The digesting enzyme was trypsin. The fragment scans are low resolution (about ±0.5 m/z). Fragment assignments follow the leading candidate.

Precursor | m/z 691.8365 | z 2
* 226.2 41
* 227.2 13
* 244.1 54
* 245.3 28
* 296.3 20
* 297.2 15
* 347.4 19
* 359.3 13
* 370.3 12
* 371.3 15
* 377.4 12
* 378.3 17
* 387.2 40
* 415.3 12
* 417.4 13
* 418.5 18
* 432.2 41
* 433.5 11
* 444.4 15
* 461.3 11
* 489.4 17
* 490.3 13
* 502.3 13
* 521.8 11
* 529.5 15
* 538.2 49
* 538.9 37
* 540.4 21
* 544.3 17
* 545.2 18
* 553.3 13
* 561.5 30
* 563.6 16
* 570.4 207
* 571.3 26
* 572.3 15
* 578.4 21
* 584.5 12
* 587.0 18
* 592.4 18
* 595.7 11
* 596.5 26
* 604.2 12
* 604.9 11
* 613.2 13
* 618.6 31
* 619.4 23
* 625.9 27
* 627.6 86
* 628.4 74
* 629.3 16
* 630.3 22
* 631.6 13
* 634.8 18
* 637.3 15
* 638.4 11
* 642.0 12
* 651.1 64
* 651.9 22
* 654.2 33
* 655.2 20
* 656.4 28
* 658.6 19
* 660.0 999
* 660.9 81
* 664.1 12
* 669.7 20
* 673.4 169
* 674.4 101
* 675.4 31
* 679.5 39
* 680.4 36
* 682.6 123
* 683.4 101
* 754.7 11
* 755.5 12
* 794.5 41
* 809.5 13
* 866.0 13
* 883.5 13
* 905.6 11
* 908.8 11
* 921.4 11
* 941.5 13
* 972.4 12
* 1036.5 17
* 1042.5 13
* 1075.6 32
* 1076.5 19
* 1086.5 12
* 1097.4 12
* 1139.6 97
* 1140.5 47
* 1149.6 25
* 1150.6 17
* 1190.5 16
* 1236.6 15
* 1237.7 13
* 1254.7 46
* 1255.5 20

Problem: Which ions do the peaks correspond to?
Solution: 226.2 b2-H2O+ | 244.1 b2+ | 570.4 y11++ | 627.6 y12++ | 682.6 parent-H2O++ | 794.5 y8+ | 1139.6 y11+ | 1140.5 y11+ M+1 | 1149.6 b11+ | 1150.6 b11+ M+1 | 1254.7 y12+ | 1255.5 y12+ M+1

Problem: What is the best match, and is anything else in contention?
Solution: KDPTM(ox)SAM(ox)AALSK
Est. probability: 0.99

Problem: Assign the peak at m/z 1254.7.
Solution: m/z 1254.7 = y12+; the last 12 residues (DPTMSAMAALSK), charge 1+.

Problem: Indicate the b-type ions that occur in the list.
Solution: b2 and b11.

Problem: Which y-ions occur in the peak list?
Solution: y8, y11 and y12.

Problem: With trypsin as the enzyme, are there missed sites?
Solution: 1 (after K1).